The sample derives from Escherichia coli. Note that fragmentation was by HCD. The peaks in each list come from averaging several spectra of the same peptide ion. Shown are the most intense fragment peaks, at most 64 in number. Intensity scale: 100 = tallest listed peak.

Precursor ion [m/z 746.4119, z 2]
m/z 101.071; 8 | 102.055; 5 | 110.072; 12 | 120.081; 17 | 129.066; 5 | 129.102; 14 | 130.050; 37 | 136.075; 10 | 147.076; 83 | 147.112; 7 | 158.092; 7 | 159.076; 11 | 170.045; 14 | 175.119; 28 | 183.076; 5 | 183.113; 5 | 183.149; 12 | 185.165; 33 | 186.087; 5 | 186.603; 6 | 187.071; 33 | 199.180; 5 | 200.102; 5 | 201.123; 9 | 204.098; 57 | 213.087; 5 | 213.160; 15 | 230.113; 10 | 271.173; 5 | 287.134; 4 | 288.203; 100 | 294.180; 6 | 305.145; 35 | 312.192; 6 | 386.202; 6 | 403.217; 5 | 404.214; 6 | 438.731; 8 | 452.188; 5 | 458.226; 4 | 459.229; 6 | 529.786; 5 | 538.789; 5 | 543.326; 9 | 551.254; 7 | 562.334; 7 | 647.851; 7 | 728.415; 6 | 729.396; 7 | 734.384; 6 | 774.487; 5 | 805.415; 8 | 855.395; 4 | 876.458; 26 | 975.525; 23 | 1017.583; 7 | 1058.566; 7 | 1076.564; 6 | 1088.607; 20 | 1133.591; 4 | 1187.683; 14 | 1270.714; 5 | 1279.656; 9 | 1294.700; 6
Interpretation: VLPITIHGDAAVTGQ
Certainty: 99%
Not ruled out: none
Molecular formula: C66H110N18O21 | Theoretical neutral mass: 1490.8093 Da | From protein: 2-oxoglutarate dehydrogenase E1 component (sucA, P0AFG3) | Protein positions: 349-363 | Order not fixed by the main ion series: V1-L2, P3-I6, G8-A11
Fragment assignments: 101.071 imm(Q), 110.072 imm(H), 129.066 y1-H2O, 130.050 y1-NH3, 147.076 y1, 159.076 int. TG, 183.113 int. VT-H2O, 185.165 a2, 186.087 y2-H2O, 187.071 y2-NH3, 201.123 int. VT, 204.098 y2, 213.160 b2, 287.134 y3-H2O, 294.180 int. PIT-H2O, 305.145 y3, 312.192 int. PIT, 386.202 y4-H2O, 404.214 y4, 458.226 y5-NH3, 562.334 int. PITIH, 774.487 b7, 855.395 y9, 1088.607 b11, 1187.683 b12, 1270.714 b13-H2O, 1279.656 y13